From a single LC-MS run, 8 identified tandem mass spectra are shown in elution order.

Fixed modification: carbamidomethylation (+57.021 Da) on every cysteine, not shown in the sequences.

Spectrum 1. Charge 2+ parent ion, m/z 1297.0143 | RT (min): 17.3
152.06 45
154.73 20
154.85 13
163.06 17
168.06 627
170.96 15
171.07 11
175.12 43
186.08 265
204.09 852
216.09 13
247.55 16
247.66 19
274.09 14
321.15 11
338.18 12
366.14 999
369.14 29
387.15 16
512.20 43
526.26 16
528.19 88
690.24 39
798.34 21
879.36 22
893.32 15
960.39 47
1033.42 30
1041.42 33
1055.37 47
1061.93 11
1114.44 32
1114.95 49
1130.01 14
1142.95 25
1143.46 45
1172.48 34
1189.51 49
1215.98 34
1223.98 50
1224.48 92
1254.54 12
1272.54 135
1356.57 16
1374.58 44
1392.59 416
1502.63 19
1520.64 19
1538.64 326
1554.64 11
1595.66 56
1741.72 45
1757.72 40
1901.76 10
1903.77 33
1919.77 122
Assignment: EEQYN(+1403.51)STYR (high)
Identified fragments:
HexHexNAc oxonium: 366.14
HexNAc oxonium: 204.09
HexNAc-2H2O oxonium: 168.06
Y1: 1392.59
Y1+Fuc: 1538.64
HexNAc-H2O oxonium: 186.08
Y4: 1919.77
Hex2HexNAc oxonium: 528.19
Y2: 1595.66
Y0: 1189.51
Y4++: 960.39
Y2+Fuc: 1741.72
y1: 175.12
HexHexNAcFuc oxonium: 512.20
Y3: 1757.72
Y5++: 1041.42
b3-H2O: 369.14
Y3++: 879.36
Y2++: 798.34
b3: 387.15
y4: 526.26
y2: 338.18
y2-NH3: 321.15

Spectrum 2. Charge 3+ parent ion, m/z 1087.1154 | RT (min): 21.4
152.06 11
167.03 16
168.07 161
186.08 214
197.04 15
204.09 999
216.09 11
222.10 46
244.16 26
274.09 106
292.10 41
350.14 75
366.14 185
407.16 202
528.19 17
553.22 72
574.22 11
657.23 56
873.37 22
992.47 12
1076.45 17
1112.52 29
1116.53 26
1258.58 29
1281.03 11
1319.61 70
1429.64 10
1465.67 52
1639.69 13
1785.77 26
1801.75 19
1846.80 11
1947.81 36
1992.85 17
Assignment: N(+2141.79)ECGILADPK as its M+1 isotope (high)
Identified fragments:
HexNAc oxonium: 204.09
HexNAc-H2O oxonium: 186.08
HexHexNAc oxonium: 366.14
HexNAc-2H2O oxonium: 168.07
NeuAc-H2O oxonium: 274.09
Y1: 1319.61
HexHexNAcNeuAc oxonium: 657.23
Y1+Fuc: 1465.67
NeuAc oxonium: 292.10
Y0: 1116.53
y2: 244.16
b8: 873.37
Hex2HexNAc oxonium: 528.19
b5: 574.22
Y4: 1846.80

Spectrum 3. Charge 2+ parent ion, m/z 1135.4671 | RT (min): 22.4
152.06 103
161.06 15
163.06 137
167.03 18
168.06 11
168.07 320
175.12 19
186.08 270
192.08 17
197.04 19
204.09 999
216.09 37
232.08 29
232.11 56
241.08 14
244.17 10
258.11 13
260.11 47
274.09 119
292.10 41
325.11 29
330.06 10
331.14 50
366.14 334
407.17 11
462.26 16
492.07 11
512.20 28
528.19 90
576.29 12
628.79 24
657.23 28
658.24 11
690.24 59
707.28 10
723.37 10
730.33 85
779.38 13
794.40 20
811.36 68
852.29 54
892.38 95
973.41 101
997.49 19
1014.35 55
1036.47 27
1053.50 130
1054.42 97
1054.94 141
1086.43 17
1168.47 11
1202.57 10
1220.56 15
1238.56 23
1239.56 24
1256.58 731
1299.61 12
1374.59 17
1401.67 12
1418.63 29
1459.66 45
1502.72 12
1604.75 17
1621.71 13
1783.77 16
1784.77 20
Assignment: CVAFNDTVK carrying about 1216 Da of N-glycan of unsettled composition (high)
Identified fragments:
HexNAc oxonium: 204.09
Y1: 1256.58
HexHexNAc oxonium: 366.14
HexNAc-2H2O oxonium: 168.07
HexNAc-H2O oxonium: 186.08
Y0: 1053.50
Y5++: 973.41
Y4++: 892.38
Hex2HexNAc oxonium: 528.19
Y2++: 730.33
Y3++: 811.36
a2: 232.11
b3: 331.14
b2: 260.11
Y2: 1459.66
Y1++: 628.79
y7: 794.40
Y4 isotope: 1784.77
y4: 462.26
Y4: 1783.77
Y3: 1621.71
y5: 576.29
y6: 723.37
b6: 707.28

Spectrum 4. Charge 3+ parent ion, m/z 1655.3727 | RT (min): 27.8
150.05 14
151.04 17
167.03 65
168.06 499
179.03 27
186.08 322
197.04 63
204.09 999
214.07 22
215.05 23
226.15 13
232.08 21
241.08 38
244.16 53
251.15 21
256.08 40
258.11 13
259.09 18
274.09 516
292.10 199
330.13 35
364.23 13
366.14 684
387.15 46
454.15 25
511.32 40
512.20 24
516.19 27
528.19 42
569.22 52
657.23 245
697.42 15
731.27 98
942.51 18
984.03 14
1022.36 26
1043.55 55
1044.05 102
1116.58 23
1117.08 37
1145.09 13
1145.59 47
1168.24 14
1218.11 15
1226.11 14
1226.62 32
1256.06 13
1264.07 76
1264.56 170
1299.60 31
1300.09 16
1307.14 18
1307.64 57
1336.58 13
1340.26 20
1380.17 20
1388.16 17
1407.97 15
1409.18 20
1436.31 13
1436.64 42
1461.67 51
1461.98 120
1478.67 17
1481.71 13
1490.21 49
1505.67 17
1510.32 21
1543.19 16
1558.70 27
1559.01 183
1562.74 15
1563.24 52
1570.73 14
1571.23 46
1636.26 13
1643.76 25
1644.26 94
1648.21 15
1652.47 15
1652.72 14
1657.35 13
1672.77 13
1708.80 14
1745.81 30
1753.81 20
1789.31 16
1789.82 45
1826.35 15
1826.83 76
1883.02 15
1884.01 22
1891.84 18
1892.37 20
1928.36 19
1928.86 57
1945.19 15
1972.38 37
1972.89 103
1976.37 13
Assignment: LHINHNN(+3081.09)LTESVGPLPK (high)
Identified fragments:
HexNAc oxonium: 204.09
HexHexNAc oxonium: 366.14
NeuAc-H2O oxonium: 274.09
HexNAc-2H2O oxonium: 168.06
HexNAc-H2O oxonium: 186.08
HexHexNAcNeuAc oxonium: 657.23
NeuAc oxonium: 292.10
Y1++ isotope: 1044.05
Y1++: 1043.55
y2: 244.16
Hex2HexNAc oxonium: 528.19
y5: 511.32
Y1+Fuc++ isotope: 1117.08
Y3++ isotope: 1226.62
HexHexNAcFuc oxonium: 512.20
Y1+Fuc++: 1116.58
Y0 isotope: 1884.01
b2: 251.15
Y4++: 1307.14
Y5++: 1388.16
Y2+Fuc++: 1218.11
Y0: 1883.02
y7: 697.42
Y3++: 1226.11
Y2++: 1145.09
y2-H2O: 226.15
b3: 364.23

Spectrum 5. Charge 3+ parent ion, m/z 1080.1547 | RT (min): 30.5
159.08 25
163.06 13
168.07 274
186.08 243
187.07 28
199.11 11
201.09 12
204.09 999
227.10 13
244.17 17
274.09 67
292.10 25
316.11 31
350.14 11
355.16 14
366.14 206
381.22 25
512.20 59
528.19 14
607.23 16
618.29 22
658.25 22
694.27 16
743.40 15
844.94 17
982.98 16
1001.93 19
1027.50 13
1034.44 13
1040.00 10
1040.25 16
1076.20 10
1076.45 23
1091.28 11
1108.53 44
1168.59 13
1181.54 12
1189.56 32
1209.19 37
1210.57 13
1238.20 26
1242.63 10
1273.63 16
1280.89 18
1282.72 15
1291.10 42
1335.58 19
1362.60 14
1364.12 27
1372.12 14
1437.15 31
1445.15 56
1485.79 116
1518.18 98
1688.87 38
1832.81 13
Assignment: AEFNITLIHPK with an N-glycan of about 1956 Da, composition not settled (high)
Identified fragments:
HexNAc oxonium: 204.09
HexNAc-2H2O oxonium: 168.07
HexNAc-H2O oxonium: 186.08
HexHexNAc oxonium: 366.14
Y1: 1485.79
HexHexNAcFuc oxonium: 512.20
Y2: 1688.87
y3: 381.22
Y2++: 844.94
y2: 244.17
Y0: 1282.72
Y1++: 743.40
Hex2HexNAc oxonium: 528.19
b2: 201.09

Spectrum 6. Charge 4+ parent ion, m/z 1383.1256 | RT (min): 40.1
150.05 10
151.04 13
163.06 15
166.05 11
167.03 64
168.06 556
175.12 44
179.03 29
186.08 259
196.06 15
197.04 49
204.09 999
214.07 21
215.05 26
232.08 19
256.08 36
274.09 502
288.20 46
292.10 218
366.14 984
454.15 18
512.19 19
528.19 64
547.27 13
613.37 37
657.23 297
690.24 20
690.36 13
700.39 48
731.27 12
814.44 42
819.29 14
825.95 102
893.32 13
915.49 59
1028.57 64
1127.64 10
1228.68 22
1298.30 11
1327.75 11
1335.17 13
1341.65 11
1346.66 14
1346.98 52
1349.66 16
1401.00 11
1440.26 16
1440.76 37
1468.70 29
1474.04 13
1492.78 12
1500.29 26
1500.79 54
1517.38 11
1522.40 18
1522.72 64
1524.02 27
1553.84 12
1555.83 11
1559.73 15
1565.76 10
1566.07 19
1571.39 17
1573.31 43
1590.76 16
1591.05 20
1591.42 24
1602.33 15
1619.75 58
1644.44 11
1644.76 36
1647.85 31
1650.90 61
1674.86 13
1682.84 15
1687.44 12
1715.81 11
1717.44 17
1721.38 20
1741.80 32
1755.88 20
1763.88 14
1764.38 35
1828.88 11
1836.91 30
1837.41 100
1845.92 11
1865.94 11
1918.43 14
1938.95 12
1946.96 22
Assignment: RSNYTPITNVPPEVTVLTNSPVELR plus an N-glycan near 2733 Da; its composition is open (high)
Identified fragments:
HexNAc oxonium: 204.09
HexHexNAc oxonium: 366.14
HexNAc-2H2O oxonium: 168.06
NeuAc-H2O oxonium: 274.09
HexHexNAcNeuAc oxonium: 657.23
HexNAc-H2O oxonium: 186.08
NeuAc oxonium: 292.10
y15++: 825.95
Hex2HexNAc oxonium: 528.19
y9: 1028.57
y15: 1650.90
y8: 915.49
Y1++ isotope: 1500.79
y6: 700.39
y2: 288.20
y1: 175.12
Y1+Fuc++: 1573.31
y7: 814.44
y5: 613.37
Y4++ isotope: 1764.38
Y1++: 1500.29
y11: 1228.68
HexHexNAcFuc oxonium: 512.19
Y3++: 1682.84
Y4++: 1763.88
Y2+Fuc++: 1674.86
y14: 1553.84
y12: 1327.75
y10: 1127.64

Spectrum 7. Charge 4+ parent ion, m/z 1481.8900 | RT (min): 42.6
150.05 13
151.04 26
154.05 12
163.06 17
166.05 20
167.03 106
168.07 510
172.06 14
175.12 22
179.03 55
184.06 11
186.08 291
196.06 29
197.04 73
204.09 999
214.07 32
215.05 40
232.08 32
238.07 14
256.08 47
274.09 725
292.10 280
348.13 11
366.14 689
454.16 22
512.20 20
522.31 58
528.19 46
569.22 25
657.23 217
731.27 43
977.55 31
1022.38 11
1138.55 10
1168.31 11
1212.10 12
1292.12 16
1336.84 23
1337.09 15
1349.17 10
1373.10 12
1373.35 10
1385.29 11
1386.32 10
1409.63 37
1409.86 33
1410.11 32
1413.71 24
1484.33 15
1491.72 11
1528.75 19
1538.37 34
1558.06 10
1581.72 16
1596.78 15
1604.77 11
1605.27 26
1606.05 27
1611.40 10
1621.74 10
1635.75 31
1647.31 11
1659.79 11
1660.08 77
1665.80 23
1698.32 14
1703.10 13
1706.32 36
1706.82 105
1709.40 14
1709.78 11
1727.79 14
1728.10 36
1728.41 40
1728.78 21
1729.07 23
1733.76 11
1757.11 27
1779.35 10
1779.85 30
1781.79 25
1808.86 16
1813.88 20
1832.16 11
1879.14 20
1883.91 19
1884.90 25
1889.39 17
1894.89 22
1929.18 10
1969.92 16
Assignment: IN(+2715.96)GTQICPNDLVAFHDFSSDLENVPHLR (high)
Identified fragments:
HexNAc oxonium: 204.09
NeuAc-H2O oxonium: 274.09
HexHexNAc oxonium: 366.14
HexNAc-2H2O oxonium: 168.07
HexNAc-H2O oxonium: 186.08
NeuAc oxonium: 292.10
HexHexNAcNeuAc oxonium: 657.23
Y1++ isotope: 1706.82
y4: 522.31
Hex2HexNAc oxonium: 528.19
Y1++: 1706.32
y8: 977.55
Y1+Fuc++ isotope: 1779.85
Y0++ isotope: 1605.27
y12: 1413.71
y14: 1665.80
y1: 175.12
HexHexNAcFuc oxonium: 512.20
y16: 1883.91
y13: 1528.75
Y4++: 1969.92
Y0++: 1604.77
Y1+Fuc++: 1779.35

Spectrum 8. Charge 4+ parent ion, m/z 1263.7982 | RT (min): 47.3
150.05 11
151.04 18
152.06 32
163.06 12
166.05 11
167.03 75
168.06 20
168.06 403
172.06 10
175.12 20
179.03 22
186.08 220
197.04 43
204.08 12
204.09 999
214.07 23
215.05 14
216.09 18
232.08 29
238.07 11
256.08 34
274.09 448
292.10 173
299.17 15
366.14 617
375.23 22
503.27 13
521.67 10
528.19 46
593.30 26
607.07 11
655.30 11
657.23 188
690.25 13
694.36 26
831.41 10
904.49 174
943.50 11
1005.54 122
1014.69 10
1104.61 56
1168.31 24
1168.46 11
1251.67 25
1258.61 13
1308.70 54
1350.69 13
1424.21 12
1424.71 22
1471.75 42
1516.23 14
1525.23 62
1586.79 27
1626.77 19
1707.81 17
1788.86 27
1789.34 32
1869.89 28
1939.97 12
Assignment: AN(+2204.77)LSSQALQM(+15.99)SLDYGFVTPLTSMSIR as its M+1 isotope (high)
Identified fragments:
HexNAc oxonium: 204.09
HexHexNAc oxonium: 366.14
NeuAc-H2O oxonium: 274.09
HexNAc-2H2O oxonium: 168.06
HexNAc-H2O oxonium: 186.08
HexHexNAcNeuAc oxonium: 657.23
y8: 904.49
NeuAc oxonium: 292.10
y9: 1005.54
Y1++: 1525.23
y10: 1104.61
y12: 1308.70
Hex2HexNAc oxonium: 528.19
y13: 1471.75
Y5++: 1869.89
y14: 1586.79
y5: 593.30
y6: 694.36
y11: 1251.67
y3: 375.23
y1: 175.12
Y2++: 1626.77
Y3++: 1707.81
b3: 299.17
y9++: 503.27
b7-NH3: 655.30

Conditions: The digest was prepared with trypsin. MS/MS fragmentation: HCD.